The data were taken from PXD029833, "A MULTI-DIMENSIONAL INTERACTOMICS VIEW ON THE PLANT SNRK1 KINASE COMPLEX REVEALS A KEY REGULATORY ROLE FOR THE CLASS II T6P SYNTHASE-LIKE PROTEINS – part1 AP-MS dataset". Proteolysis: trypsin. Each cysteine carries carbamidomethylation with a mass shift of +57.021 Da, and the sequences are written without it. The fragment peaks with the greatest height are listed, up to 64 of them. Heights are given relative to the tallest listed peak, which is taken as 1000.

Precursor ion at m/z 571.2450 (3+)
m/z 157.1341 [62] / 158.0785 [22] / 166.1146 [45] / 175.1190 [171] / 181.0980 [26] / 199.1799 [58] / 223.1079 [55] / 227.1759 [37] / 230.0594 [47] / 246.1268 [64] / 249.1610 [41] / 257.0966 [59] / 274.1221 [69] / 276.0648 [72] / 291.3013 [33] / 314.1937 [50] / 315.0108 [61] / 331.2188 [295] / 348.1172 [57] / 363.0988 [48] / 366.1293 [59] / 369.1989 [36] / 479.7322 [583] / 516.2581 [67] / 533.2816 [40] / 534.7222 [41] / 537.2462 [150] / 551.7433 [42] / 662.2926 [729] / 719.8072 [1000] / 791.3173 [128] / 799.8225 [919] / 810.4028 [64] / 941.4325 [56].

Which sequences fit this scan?
LCDSYDMFFSDRR
Confidence: very strong, 99%

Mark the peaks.
166.1146 -> y2++, 175.1190 -> y1+, 246.1268 -> a2+, 274.1221 -> b2+, 276.0648 -> int(CD), 314.1937 -> y2-NH3+, 331.2188 -> y2+, 348.1172 -> int(DSY-H2O), 363.0988 -> int(CDS), 366.1293 -> int(DSY), 479.7322 -> y7++, 516.2581 -> y4-NH3+, 533.2816 -> y4+, 537.2462 -> y8++, 662.2926 -> y10++, 719.8072 -> y11++, 799.8225 -> y12++, 941.4325 -> y7-NH3+

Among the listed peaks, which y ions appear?
y1, y2, y4, y7, y8, y10, y11 and y12.

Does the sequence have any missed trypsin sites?
1, located after R12.

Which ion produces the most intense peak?
The ion y11++ accounts for m/z 719.8072: the last 11 residues (DSYDMFFSDRR), charge 2+.